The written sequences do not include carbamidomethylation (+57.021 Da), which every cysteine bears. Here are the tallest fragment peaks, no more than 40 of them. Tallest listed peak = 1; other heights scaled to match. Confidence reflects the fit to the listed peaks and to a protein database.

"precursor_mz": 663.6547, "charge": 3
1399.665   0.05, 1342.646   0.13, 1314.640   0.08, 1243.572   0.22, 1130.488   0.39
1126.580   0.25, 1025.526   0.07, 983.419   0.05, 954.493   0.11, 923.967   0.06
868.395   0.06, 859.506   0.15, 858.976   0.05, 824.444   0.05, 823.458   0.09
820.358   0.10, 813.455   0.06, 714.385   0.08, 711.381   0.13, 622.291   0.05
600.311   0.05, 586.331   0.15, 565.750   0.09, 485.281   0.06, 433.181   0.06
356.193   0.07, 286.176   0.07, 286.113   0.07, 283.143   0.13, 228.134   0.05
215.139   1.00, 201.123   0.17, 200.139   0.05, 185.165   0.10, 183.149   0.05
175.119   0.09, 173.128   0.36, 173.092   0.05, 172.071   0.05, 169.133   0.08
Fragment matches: 215.139 -> y2 | 868.395 -> b7 | 1130.488 -> b9 | 565.750 -> b9²⁺ | 1243.572 -> b10 | 622.291 -> b10²⁺ | 1342.646 -> b11 | 1399.665 -> b12 | 283.143 -> a2 | 1314.640 -> a11 | 172.071 -> internal GN | 286.113 -> internal GNN | 433.181 -> internal GNNF
Putative peptide: FYTREGNFDLVGNNFPV [good, 90%]
PTMs: none; Chemical formula: C92H129N23O27; Error: -0.3 ppm

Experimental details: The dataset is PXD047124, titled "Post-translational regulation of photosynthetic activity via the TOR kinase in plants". The specimen is from Nicotiana benthamiana. Digest: trypsin. Measured on Q Exactive (HCD).